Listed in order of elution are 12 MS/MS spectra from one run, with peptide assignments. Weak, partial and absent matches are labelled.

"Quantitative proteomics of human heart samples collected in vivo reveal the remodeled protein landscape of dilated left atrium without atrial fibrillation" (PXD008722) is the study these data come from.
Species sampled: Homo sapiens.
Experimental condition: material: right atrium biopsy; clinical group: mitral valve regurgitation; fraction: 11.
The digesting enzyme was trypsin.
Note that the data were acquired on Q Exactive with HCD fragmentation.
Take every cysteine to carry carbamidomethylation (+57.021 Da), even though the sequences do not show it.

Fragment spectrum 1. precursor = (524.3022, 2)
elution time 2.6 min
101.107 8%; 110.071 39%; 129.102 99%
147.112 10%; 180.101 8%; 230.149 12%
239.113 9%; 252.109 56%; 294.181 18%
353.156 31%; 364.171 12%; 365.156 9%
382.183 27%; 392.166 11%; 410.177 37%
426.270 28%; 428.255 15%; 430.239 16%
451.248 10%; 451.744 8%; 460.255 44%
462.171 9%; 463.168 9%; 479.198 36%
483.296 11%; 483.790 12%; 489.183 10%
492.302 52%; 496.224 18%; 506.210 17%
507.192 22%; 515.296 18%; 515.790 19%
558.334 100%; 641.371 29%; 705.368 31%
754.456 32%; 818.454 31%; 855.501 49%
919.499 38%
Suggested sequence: KTIM[Oxidation]PGTRK
Confidence: 99%
Close rivals: none
PTMs: oxidation on M4
Precursor neutral mass: 1046.590 Da
Order taken from the database: P5-R8
Marked peaks:
101.107 8% "a1"; 110.071 39% "unknown"; 129.102 99% "y1-H2O"
147.112 10% "y1"; 180.101 8% "unknown"; 230.149 12% "b2"
239.113 9% "unknown"; 252.109 56% "unknown"; 294.181 18% "unknown"
353.156 31% "unknown"; 364.171 12% "unknown"; 365.156 9% "unknown"
382.183 27% "unknown"; 392.166 11% "unknown"; 410.177 37% "unknown"
426.270 28% "b4-CH4SO"; 428.255 15% "y8-CH4SO^2"; 430.239 16% "unknown"
451.248 10% "b8^2"; 451.744 8% "y8-NH3^2"; 460.255 44% "y8^2"
462.171 9% "unknown"; 463.168 9% "unknown"; 479.198 36% "unknown"
483.296 11% "unknown"; 483.790 12% "unknown"; 489.183 10% "unknown"
492.302 52% "prec-CH4SO^2"; 496.224 18% "unknown"; 506.210 17% "unknown"
507.192 22% "unknown"; 515.296 18% "prec-H2O^2"; 515.790 19% "prec-NH3^2"
558.334 100% "y5"; 641.371 29% "y6-CH4SO"; 705.368 31% "y6"
754.456 32% "y7-CH4SO"; 818.454 31% "y7"; 855.501 49% "y8-CH4SO"
919.499 38% "y8"

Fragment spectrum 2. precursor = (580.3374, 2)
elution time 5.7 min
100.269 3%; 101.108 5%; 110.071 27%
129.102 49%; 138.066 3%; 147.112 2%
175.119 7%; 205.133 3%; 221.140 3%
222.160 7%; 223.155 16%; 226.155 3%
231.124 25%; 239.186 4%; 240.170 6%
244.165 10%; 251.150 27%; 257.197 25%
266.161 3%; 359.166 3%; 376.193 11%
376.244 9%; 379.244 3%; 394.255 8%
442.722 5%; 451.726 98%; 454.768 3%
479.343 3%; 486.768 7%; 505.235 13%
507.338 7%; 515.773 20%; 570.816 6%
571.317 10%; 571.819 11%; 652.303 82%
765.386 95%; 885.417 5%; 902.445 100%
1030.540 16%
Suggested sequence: QSTKETLKPK
Confidence: 60%
Close rivals: none
Precursor neutral mass: 1158.660 Da
Marked peaks:
100.269 3% "unknown"; 101.108 5% "K immonium"; 110.071 27% "unknown"
129.102 49% "y1-H2O"; 138.066 3% "unknown"; 147.112 2% "y1"
175.119 7% "unknown"; 205.133 3% "unknown"; 221.140 3% "unknown"
222.160 7% "unknown"; 223.155 16% "unknown"; 226.155 3% "y2-H2O"
231.124 25% "unknown"; 239.186 4% "unknown"; 240.170 6% "unknown"
244.165 10% "y2"; 251.150 27% "unknown"; 257.197 25% "unknown"
266.161 3% "unknown"; 359.166 3% "unknown"; 376.193 11% "unknown"
376.244 9% "unknown"; 379.244 3% "unknown"; 394.255 8% "unknown"
442.722 5% "unknown"; 451.726 98% "unknown"; 454.768 3% "unknown"
479.343 3% "unknown"; 486.768 7% "unknown"; 505.235 13% "unknown"
507.338 7% "unknown"; 515.773 20% "unknown"; 570.816 6% "unknown"
571.317 10% "unknown"; 571.819 11% "prec-NH3^2"; 652.303 82% "unknown"
765.386 95% "unknown"; 885.417 5% "unknown"; 902.445 100% "unknown"
1030.540 16% "unknown"

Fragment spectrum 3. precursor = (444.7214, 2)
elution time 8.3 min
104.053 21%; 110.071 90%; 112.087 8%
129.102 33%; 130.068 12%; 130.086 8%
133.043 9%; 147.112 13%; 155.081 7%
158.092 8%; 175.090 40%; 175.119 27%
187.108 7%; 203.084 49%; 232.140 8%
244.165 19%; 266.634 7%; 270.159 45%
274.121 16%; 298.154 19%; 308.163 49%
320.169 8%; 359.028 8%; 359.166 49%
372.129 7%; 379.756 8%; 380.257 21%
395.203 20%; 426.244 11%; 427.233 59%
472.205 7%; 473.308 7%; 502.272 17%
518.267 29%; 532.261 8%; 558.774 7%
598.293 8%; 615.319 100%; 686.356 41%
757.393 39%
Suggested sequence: MAAPSQQR
Confidence: 99%
Close rivals: none
PTMs: none
Precursor neutral mass: 887.428 Da
Order taken from the database: S5-Q7
Marked peaks:
104.053 21% "M immonium"; 110.071 90% "unknown"; 112.087 8% "R-NH3 immonium"
129.102 33% "unknown"; 130.068 12% "unknown"; 130.086 8% "unknown"
133.043 9% "unknown"; 147.112 13% "unknown"; 155.081 7% "unknown"
158.092 8% "y1-NH3"; 175.090 40% "a2"; 175.119 27% "y1"
187.108 7% "unknown"; 203.084 49% "b2"; 232.140 8% "unknown"
244.165 19% "unknown"; 266.634 7% "unknown"; 270.159 45% "unknown"
274.121 16% "b3"; 298.154 19% "unknown"; 308.163 49% "y5^2"
320.169 8% "unknown"; 359.028 8% "unknown"; 359.166 49% "unknown"
372.129 7% "unknown"; 379.756 8% "unknown"; 380.257 21% "unknown"
395.203 20% "unknown"; 426.244 11% "unknown"; 427.233 59% "unknown"
472.205 7% "unknown"; 473.308 7% "unknown"; 502.272 17% "unknown"
518.267 29% "y4"; 532.261 8% "unknown"; 558.774 7% "unknown"
598.293 8% "y5-NH3"; 615.319 100% "y5"; 686.356 41% "y6"
757.393 39% "y7"

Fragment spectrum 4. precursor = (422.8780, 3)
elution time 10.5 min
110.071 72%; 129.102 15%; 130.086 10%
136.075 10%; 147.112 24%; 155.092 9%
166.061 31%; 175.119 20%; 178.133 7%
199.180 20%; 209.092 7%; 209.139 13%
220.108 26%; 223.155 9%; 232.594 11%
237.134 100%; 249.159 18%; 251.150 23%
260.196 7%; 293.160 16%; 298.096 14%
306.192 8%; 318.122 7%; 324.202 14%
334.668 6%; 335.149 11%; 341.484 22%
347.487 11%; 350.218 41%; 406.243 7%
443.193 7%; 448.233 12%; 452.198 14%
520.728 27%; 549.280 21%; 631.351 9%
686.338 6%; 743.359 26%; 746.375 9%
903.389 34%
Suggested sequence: LLHCGHTICR
Confidence: 99%
Close rivals: none
PTMs: only the fixed ones
Precursor neutral mass: 1265.612 Da
Order taken from the database: none
Marked peaks:
110.071 72% "H immonium"; 129.102 15% "unknown"; 130.086 10% "unknown"
136.075 10% "unknown"; 147.112 24% "unknown"; 155.092 9% "unknown"
166.061 31% "unknown"; 175.119 20% "y1"; 178.133 7% "unknown"
199.180 20% "a2"; 209.092 7% "unknown"; 209.139 13% "unknown"
220.108 26% "unknown"; 223.155 9% "unknown"; 232.594 11% "unknown"
237.134 100% "unknown"; 249.159 18% "unknown"; 251.150 23% "unknown"
260.196 7% "unknown"; 293.160 16% "unknown"; 298.096 14% "unknown"
306.192 8% "unknown"; 318.122 7% "y2-NH3"; 324.202 14% "unknown"
334.668 6% "y5-H2O^2"; 335.149 11% "y2"; 341.484 22% "unknown"
347.487 11% "y8^3"; 350.218 41% "unknown"; 406.243 7% "unknown"
443.193 7% "y7-H2O^2"; 448.233 12% "y3"; 452.198 14% "y7^2"
520.728 27% "y8^2"; 549.280 21% "y4"; 631.351 9% "unknown"
686.338 6% "y5"; 743.359 26% "y6"; 746.375 9% "unknown"
903.389 34% "y7"

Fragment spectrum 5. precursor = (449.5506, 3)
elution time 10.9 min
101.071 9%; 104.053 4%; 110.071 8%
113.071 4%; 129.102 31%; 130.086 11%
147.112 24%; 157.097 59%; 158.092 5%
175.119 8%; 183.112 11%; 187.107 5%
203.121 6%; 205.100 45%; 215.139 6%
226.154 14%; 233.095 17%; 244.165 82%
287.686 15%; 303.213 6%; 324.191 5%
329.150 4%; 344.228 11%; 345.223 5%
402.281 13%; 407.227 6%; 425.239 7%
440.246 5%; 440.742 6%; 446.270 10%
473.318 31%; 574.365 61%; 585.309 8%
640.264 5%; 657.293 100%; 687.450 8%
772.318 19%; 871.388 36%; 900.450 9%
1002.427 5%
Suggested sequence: TMVDPNSRSDPK
Confidence: 90%
Close rivals: none
PTMs: none
Precursor neutral mass: 1345.630 Da
Order taken from the database: T1-M2, V3-D4, P5-D10
Marked peaks:
101.071 9% "unknown"; 104.053 4% "M immonium"; 110.071 8% "unknown"
113.071 4% "unknown"; 129.102 31% "y1-H2O"; 130.086 11% "y1-NH3"
147.112 24% "y1"; 157.097 59% "unknown"; 158.092 5% "unknown"
175.119 8% "unknown"; 183.112 11% "unknown"; 187.107 5% "unknown"
203.121 6% "unknown"; 205.100 45% "a2"; 215.139 6% "unknown"
226.154 14% "y2-H2O"; 233.095 17% "b2"; 244.165 82% "y2"
287.686 15% "unknown"; 303.213 6% "unknown"; 324.191 5% "unknown"
329.150 4% "unknown"; 344.228 11% "unknown"; 345.223 5% "unknown"
402.281 13% "unknown"; 407.227 6% "unknown"; 425.239 7% "unknown"
440.246 5% "unknown"; 440.742 6% "unknown"; 446.270 10% "unknown"
473.318 31% "unknown"; 574.365 61% "unknown"; 585.309 8% "y5-NH3"
640.264 5% "b6-H2O"; 657.293 100% "internal-PNSRSD"; 687.450 8% "unknown"
772.318 19% "unknown"; 871.388 36% "unknown"; 900.450 9% "y8"
1002.427 5% "unknown"

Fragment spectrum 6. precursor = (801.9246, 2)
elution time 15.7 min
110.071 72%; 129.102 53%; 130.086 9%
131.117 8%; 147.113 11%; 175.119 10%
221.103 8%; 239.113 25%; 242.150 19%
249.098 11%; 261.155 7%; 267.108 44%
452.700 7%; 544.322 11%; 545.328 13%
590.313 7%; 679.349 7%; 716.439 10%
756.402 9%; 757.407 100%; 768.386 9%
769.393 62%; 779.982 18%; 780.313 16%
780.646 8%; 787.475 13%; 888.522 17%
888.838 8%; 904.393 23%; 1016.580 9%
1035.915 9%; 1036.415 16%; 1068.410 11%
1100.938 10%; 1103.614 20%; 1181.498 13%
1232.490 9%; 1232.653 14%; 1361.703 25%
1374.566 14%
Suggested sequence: LQEESQTATAQLRK
Confidence: 99%
Close rivals: none
PTMs: none
Precursor neutral mass: 1601.835 Da
Order taken from the database: L1-Q2, T9-R13
Marked peaks:
110.071 72% "unknown"; 129.102 53% "y1-H2O"; 130.086 9% "y1-NH3"
131.117 8% "unknown"; 147.113 11% "y1"; 175.119 10% "unknown"
221.103 8% "unknown"; 239.113 25% "unknown"; 242.150 19% "b2"
249.098 11% "unknown"; 261.155 7% "unknown"; 267.108 44% "unknown"
452.700 7% "unknown"; 544.322 11% "unknown"; 545.328 13% "unknown"
590.313 7% "unknown"; 679.349 7% "unknown"; 716.439 10% "y6"
756.402 9% "unknown"; 757.407 100% "unknown"; 768.386 9% "unknown"
769.393 62% "unknown"; 779.982 18% "unknown"; 780.313 16% "unknown"
780.646 8% "unknown"; 787.475 13% "y7"; 888.522 17% "y8"
888.838 8% "unknown"; 904.393 23% "unknown"; 1016.580 9% "y9"
1035.915 9% "unknown"; 1036.415 16% "unknown"; 1068.410 11% "unknown"
1100.938 10% "unknown"; 1103.614 20% "y10"; 1181.498 13% "unknown"
1232.490 9% "unknown"; 1232.653 14% "y11"; 1361.703 25% "y12"
1374.566 14% "unknown"

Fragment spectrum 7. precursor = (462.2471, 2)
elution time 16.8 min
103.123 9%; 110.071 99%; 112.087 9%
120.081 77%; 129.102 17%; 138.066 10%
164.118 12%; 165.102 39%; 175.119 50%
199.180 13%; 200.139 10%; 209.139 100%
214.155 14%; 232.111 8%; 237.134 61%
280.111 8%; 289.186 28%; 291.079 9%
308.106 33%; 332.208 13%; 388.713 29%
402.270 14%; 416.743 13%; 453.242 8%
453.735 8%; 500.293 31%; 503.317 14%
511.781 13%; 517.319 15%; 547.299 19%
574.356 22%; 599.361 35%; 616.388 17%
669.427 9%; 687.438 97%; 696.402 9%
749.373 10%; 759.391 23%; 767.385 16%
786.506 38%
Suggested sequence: FCVSVRR
Confidence: 99%
Close rivals: none
PTMs: only the fixed ones
Precursor neutral mass: 922.480 Da
Order taken from the database: S4-R6
Marked peaks:
103.123 9% "unknown"; 110.071 99% "unknown"; 112.087 9% "R-NH3 immonium"
120.081 77% "F immonium"; 129.102 17% "unknown"; 138.066 10% "unknown"
164.118 12% "unknown"; 165.102 39% "unknown"; 175.119 50% "y1"
199.180 13% "unknown"; 200.139 10% "unknown"; 209.139 100% "unknown"
214.155 14% "unknown"; 232.111 8% "unknown"; 237.134 61% "unknown"
280.111 8% "a2"; 289.186 28% "unknown"; 291.079 9% "unknown"
308.106 33% "b2"; 332.208 13% "unknown"; 388.713 29% "y6^2"
402.270 14% "unknown"; 416.743 13% "unknown"; 453.242 8% "prec-H2O^2"
453.735 8% "prec-NH3^2"; 500.293 31% "y4-NH3"; 503.317 14% "unknown"
511.781 13% "unknown"; 517.319 15% "y4"; 547.299 19% "unknown"
574.356 22% "unknown"; 599.361 35% "y5-NH3"; 616.388 17% "y5"
669.427 9% "unknown"; 687.438 97% "unknown"; 696.402 9% "unknown"
749.373 10% "b6"; 759.391 23% "y6-NH3"; 767.385 16% "unknown"
786.506 38% "unknown"

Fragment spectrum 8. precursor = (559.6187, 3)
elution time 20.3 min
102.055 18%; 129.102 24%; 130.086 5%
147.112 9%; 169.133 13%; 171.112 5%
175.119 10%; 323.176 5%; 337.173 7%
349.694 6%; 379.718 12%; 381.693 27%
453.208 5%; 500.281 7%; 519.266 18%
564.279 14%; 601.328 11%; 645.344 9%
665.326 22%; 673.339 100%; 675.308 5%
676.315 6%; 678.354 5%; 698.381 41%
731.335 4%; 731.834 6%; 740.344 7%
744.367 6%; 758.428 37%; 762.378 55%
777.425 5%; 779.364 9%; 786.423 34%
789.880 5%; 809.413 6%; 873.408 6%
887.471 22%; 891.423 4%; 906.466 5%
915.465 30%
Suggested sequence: ARAYGPGIEPTGNM[Oxidation]VK
Confidence: 90%
Close rivals: none
PTMs: oxidation on M14
Precursor neutral mass: 1675.834 Da
Order taken from the database: A1-G5, P6-G7, G12-V15
Marked peaks:
102.055 18% "E immonium"; 129.102 24% "y1-H2O"; 130.086 5% "y1-NH3"
147.112 9% "y1"; 169.133 13% "unknown"; 171.112 5% "internal-GI"
175.119 10% "unknown"; 323.176 5% "unknown"; 337.173 7% "b7^2"
349.694 6% "y7-CH4SO^2"; 379.718 12% "unknown"; 381.693 27% "y7^2"
453.208 5% "unknown"; 500.281 7% "y5-CH4SO"; 519.266 18% "b5"
564.279 14% "y5"; 601.328 11% "y6-CH4SO"; 645.344 9% "a7"
665.326 22% "y6"; 673.339 100% "b7"; 675.308 5% "unknown"
676.315 6% "unknown"; 678.354 5% "unknown"; 698.381 41% "y7-CH4SO"
731.335 4% "unknown"; 731.834 6% "unknown"; 740.344 7% "unknown"
744.367 6% "y7-H2O"; 758.428 37% "a8"; 762.378 55% "y7"
777.425 5% "unknown"; 779.364 9% "unknown"; 786.423 34% "b8"
789.880 5% "unknown"; 809.413 6% "unknown"; 873.408 6% "y8-H2O"
887.471 22% "a9"; 891.423 4% "y8"; 906.466 5% "unknown"
915.465 30% "b9"

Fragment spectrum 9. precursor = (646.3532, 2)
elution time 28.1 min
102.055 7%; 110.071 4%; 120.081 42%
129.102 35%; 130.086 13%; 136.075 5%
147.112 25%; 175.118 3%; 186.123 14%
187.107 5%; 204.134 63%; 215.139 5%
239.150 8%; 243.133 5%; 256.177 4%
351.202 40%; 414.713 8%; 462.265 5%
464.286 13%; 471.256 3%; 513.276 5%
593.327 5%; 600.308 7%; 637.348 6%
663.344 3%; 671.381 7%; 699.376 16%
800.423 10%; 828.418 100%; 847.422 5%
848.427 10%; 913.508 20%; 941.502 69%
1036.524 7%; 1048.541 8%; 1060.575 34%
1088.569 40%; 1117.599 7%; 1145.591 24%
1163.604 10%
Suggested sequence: VRAGESVELFGK
Confidence: 99%
Close rivals: none
PTMs: none
Precursor neutral mass: 1290.692 Da
Order taken from the database: V1-R2, A3-E5
Marked peaks:
102.055 7% "E immonium"; 110.071 4% "unknown"; 120.081 42% "F immonium"
129.102 35% "y1-H2O"; 130.086 13% "y1-NH3"; 136.075 5% "unknown"
147.112 25% "y1"; 175.118 3% "unknown"; 186.123 14% "y2-H2O"
187.107 5% "y2-NH3"; 204.134 63% "y2"; 215.139 5% "internal-EL-CO"
239.150 8% "b2-NH3"; 243.133 5% "internal-EL"; 256.177 4% "b2"
351.202 40% "y3"; 414.713 8% "b8^2"; 462.265 5% "unknown"
464.286 13% "y4"; 471.256 3% "b9^2"; 513.276 5% "b5"
593.327 5% "y5"; 600.308 7% "b6"; 637.348 6% "prec-H2O^2"
663.344 3% "unknown"; 671.381 7% "a7"; 699.376 16% "b7"
800.423 10% "a8"; 828.418 100% "b8"; 847.422 5% "unknown"
848.427 10% "unknown"; 913.508 20% "a9"; 941.502 69% "b9"
1036.524 7% "y10"; 1048.541 8% "unknown"; 1060.575 34% "a10"
1088.569 40% "b10"; 1117.599 7% "a11"; 1145.591 24% "b11"
1163.604 10% "unknown"

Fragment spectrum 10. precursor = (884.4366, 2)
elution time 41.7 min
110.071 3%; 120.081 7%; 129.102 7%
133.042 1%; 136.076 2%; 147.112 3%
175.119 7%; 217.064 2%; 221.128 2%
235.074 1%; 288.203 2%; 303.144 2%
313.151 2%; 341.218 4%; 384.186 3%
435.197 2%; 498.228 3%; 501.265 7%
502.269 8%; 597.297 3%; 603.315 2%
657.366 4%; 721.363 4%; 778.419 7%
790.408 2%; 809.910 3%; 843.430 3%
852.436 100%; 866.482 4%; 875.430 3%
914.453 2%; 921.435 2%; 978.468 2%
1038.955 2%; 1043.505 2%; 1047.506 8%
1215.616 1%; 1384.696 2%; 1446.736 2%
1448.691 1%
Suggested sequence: YRDLIEAADTIGQM[Oxidation]R
Confidence: 90%
Close rivals: none
PTMs: oxidation on M14
Precursor neutral mass: 1766.859 Da
Order taken from the database: Y1-R2, L4-E6, A7-D9, T10-Q13
Marked peaks:
110.071 3% "unknown"; 120.081 7% "unknown"; 129.102 7% "unknown"
133.042 1% "unknown"; 136.076 2% "Y immonium"; 147.112 3% "unknown"
175.119 7% "y1"; 217.064 2% "unknown"; 221.128 2% "unknown"
235.074 1% "unknown"; 288.203 2% "unknown"; 303.144 2% "b2-NH3"
313.151 2% "unknown"; 341.218 4% "unknown"; 384.186 3% "unknown"
435.197 2% "b3"; 498.228 3% "unknown"; 501.265 7% "unknown"
502.269 8% "unknown"; 597.297 3% "unknown"; 603.315 2% "unknown"
657.366 4% "y6-CH4SO"; 721.363 4% "y6"; 778.419 7% "unknown"
790.408 2% "b6"; 809.910 3% "unknown"; 843.430 3% "b7-H2O"
852.436 100% "prec-CH4SO^2"; 866.482 4% "unknown"; 875.430 3% "prec-H2O^2"
914.453 2% "unknown"; 921.435 2% "unknown"; 978.468 2% "y9"
1038.955 2% "unknown"; 1043.505 2% "y10-CH4SO"; 1047.506 8% "b9"
1215.616 1% "unknown"; 1384.696 2% "y13-CH4SO"; 1446.736 2% "b13"
1448.691 1% "y13"

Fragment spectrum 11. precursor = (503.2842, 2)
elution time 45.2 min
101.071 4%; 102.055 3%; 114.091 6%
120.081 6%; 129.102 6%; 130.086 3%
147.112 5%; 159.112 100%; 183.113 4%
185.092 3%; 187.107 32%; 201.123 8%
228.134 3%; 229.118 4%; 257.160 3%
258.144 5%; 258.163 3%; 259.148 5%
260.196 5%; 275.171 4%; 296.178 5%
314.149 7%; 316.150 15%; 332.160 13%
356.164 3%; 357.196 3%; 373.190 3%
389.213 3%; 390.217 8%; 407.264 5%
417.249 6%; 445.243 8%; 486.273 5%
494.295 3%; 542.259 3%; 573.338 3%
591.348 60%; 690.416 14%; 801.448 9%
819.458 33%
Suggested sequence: SVEVPSFLK
Confidence: 99%
Close rivals: none
PTMs: none
Precursor neutral mass: 1004.554 Da
Order taken from the database: S1-V2
Marked peaks:
101.071 4% "unknown"; 102.055 3% "E immonium"; 114.091 6% "unknown"
120.081 6% "F immonium"; 129.102 6% "y1-H2O"; 130.086 3% "y1-NH3"
147.112 5% "y1"; 159.112 100% "a2"; 183.113 4% "unknown"
185.092 3% "internal-PS"; 187.107 32% "b2"; 201.123 8% "internal-VE-CO"
228.134 3% "unknown"; 229.118 4% "internal-VE"; 257.160 3% "unknown"
258.144 5% "unknown"; 258.163 3% "unknown"; 259.148 5% "unknown"
260.196 5% "y2"; 275.171 4% "unknown"; 296.178 5% "y5^2"
314.149 7% "internal-PSF-H2O"; 316.150 15% "b3"; 332.160 13% "internal-PSF"
356.164 3% "unknown"; 357.196 3% "unknown"; 373.190 3% "unknown"
389.213 3% "unknown"; 390.217 8% "unknown"; 407.264 5% "y3"
417.249 6% "unknown"; 445.243 8% "internal-PSFL"; 486.273 5% "unknown"
494.295 3% "y4"; 542.259 3% "unknown"; 573.338 3% "y5-H2O"
591.348 60% "y5"; 690.416 14% "y6"; 801.448 9% "y7-H2O"
819.458 33% "y7"

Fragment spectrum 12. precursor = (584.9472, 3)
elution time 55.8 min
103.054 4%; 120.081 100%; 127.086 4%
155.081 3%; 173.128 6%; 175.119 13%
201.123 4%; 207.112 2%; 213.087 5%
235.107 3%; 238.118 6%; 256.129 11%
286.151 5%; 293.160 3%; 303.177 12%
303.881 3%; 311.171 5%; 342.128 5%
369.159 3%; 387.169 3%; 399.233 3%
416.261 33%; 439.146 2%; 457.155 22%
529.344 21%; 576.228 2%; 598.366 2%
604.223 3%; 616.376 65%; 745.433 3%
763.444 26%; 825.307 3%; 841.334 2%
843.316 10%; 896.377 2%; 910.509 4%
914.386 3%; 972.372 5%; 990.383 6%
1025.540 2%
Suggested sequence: GPTMPDEDFFSLIQR
Confidence: 99%
Close rivals: none
PTMs: none
Precursor neutral mass: 1751.820 Da
Order taken from the database: G1-P2, P5-E7
Marked peaks:
103.054 4% "unknown"; 120.081 100% "F immonium"; 127.086 4% "a2"
155.081 3% "b2"; 173.128 6% "internal-SL-CO"; 175.119 13% "y1"
201.123 4% "internal-SL"; 207.112 2% "internal-FS-CO"; 213.087 5% "internal-PD"
235.107 3% "internal-FS"; 238.118 6% "b3-H2O"; 256.129 11% "b3"
286.151 5% "y2-NH3"; 293.160 3% "unknown"; 303.177 12% "y2"
303.881 3% "unknown"; 311.171 5% "unknown"; 342.128 5% "internal-PDE"
369.159 3% "b4-H2O"; 387.169 3% "b4"; 399.233 3% "y3-NH3"
416.261 33% "y3"; 439.146 2% "unknown"; 457.155 22% "internal-PDED"
529.344 21% "y4"; 576.228 2% "unknown"; 598.366 2% "y5-H2O"
604.223 3% "internal-PDEDF"; 616.376 65% "y5"; 745.433 3% "y6-H2O"
763.444 26% "y6"; 825.307 3% "b8-H2O"; 841.334 2% "unknown"
843.316 10% "b8"; 896.377 2% "unknown"; 910.509 4% "y7"
914.386 3% "unknown"; 972.372 5% "b9-H2O"; 990.383 6% "b9"
1025.540 2% "y8"